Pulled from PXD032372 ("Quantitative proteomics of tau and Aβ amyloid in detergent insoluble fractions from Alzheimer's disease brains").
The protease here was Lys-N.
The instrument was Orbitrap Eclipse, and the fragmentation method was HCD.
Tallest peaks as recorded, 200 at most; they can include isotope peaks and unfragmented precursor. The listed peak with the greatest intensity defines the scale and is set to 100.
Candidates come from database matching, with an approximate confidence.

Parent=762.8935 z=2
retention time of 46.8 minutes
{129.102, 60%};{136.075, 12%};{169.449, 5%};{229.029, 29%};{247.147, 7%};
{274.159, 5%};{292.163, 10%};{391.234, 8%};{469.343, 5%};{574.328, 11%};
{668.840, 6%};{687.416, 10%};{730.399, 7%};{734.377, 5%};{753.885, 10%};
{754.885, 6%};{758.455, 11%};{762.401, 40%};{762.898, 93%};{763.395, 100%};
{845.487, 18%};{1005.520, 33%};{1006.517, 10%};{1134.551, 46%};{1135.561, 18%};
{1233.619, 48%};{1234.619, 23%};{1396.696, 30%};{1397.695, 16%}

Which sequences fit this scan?
KYVEC[+57.0215]SALTQRGL (confidence 99%)

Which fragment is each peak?
136.075: immonium Y
274.159: b2-H2O
292.163: b2
391.234: b3
574.328: y5
668.840: b11²⁺
687.416: y6
753.885: precursor-H2O²⁺
758.455: y7
762.898: precursor²⁺
763.395: precursor²⁺ 13C
845.487: y8
1005.520: y9
1006.517: y9 13C
1134.551: y10
1135.561: y10 13C
1233.619: y11
1234.619: y11 13C
1396.696: y12
1397.695: y12 13C

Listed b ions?
b2, b3 and b11.

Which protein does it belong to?
Isoform 1 of Cell division control protein 42 homolog (CDC42, P60953-1), residues 153 to 165.